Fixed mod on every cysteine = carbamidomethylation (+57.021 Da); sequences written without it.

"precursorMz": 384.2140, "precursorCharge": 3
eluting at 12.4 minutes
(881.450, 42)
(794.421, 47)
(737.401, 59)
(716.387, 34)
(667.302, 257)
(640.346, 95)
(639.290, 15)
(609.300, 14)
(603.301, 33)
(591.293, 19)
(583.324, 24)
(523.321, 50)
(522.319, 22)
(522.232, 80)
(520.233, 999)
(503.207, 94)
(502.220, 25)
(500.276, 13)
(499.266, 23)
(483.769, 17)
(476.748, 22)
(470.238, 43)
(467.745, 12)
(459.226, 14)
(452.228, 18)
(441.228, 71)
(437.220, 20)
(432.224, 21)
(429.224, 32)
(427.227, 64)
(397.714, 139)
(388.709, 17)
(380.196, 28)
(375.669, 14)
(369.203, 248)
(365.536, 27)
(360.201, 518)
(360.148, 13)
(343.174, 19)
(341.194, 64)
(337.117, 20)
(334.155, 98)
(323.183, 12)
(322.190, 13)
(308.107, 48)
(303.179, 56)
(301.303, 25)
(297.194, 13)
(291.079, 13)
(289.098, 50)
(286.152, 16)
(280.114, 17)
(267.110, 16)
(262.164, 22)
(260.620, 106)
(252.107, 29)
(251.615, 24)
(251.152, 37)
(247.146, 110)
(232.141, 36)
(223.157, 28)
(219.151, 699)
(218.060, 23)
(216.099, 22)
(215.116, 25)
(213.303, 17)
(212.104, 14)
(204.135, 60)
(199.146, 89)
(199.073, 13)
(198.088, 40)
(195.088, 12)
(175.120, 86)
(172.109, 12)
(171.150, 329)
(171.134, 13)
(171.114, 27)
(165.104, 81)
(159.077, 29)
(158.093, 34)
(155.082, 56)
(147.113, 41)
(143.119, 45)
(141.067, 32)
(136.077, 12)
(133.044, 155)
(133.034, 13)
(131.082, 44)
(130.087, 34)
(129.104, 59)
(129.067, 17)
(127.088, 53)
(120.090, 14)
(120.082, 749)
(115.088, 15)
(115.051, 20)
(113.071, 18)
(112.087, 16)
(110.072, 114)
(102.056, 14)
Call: VVASGPGLEHGK
Confidence in the match: 0.99
Could also be: none
Modified residues: none; Elemental formula: C50H83N15O16; Theoretical neutral mass: 1149.6142 Da; Mass error: +5.2 ppm; Share of listed intensity explained: 32%; Backbone bonds with an ion: 10 of 11; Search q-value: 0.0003; Organism: Homo sapiens; Measured neutral mass: 1149.620 Da
Peak identities: {"147.113": "y1", "204.135": "y2", "341.194": "y3", "470.238": "y4", "583.324": "y5", "640.346": "y6", "737.401": "y7", "369.203": "y7^2", "794.421": "y8", "397.714": "y8^2", "881.450": "y9", "441.228": "y9^2", "476.748": "y10^2", "199.146": "b2", "129.104": "y1-18", "130.087": "y1-17", "323.183": "y3-18", "452.228": "y4-18", "360.201": "y7-18^2", "388.709": "y8-18^2", "432.224": "y9-18^2", "467.745": "y10-18^2", "171.150": "a2", "198.088": "internal ASG-18", "212.104": "internal GPG", "216.099": "internal ASG", "380.196": "internal LEH", "437.220": "internal GLEH", "591.293": "internal PGLEHG", "102.056": "immonium E", "110.072": "immonium H"}

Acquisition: Derived from Homo sapiens. The sample: material: explant culture medium; clinical group: normal (Collins grade 0-1); treatment: mechanical injury + TNF-alpha/IL-6/sIL-6R; dose: 60% strain impact; 25 ng/mL TNF-alpha + 50 ng/mL IL-6 + 250 ng/mL sIL-6R; time: pooled medium days 3-21; medium: low-glucose phenol red-free DMEM. The peptides come from proteins digested with trypsin. MS/MS on Q Exactive HF-X, fragmentation by HCD.